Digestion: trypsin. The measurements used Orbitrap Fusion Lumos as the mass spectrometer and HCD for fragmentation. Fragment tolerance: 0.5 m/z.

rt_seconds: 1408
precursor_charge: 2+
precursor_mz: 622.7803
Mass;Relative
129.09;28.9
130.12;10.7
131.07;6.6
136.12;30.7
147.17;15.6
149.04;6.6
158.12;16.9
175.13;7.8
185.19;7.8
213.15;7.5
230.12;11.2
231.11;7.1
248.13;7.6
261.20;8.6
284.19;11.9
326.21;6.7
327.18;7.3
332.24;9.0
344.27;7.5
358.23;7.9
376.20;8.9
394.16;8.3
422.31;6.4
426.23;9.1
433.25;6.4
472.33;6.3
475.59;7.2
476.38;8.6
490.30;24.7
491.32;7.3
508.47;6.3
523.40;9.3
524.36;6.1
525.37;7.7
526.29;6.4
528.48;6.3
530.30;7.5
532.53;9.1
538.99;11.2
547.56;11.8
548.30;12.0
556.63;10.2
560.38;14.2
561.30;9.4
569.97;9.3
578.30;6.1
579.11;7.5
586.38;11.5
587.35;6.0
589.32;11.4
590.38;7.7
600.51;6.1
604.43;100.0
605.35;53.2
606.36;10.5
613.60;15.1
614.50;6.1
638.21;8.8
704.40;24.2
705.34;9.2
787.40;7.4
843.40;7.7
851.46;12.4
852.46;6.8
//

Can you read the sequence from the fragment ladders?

The 2+ precursor at m/z 622.7803 corresponds to a neutral mass of 1243.546 Da.

From a start of water plus a proton (19.018), the y ions read from the C-terminal end:
y1 147.17: +128.15 = K/Q
y2 261.20: +114.03 = N
y3 332.24: +71.04 = A
y4 433.25: +101.01 = T
y5 490.30: +57.05 = G
y6 589.32: +99.02 = V
y7 704.40: +115.08 = D
y8 851.46: +147.06 = a mass that would fit F, or M(+15.99)
Interval from the last y ion to the full peptide (MH+): 393.09 = an open gap

Take a proton (1.007) as the start and read the b series from the N-terminus:
b2 231.11: +230.10 = possibly D + D, or E + T, or M + V
b3 394.16: +163.05 = Y

Result: [230.10 Da]Y[147.06 Da]DVGTAN(K/Q), incomplete where a mass is shown.

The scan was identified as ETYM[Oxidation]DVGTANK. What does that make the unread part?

230.10 = ET (calculated 230.090)
147.06 = M[Oxidation] (calculated 147.035)
Calculated mass 1243.539 Da; observed 1243.546 Da.

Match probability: 0.99
Marked peaks: 136.12 (imm Y) | 129.09 (y1-H2O) | 490.30 (y5) | 704.40 (y7) | 147.17 (y1) | 851.46 (y8) | 589.32 (y6) | 705.34 (y7 iso1) | 426.23 (y8²⁺) | 332.24 (y3) | 376.20 (b3-H2O) | 638.21 (b5-H2O) | 261.20 (y2) | 394.16 (b3) | 213.15 (b2-H2O) | 491.32 (y5 iso1) | 231.11 (b2) | 852.46 (y8 iso1) | 433.25 (y4) | 472.33 (y5-H2O)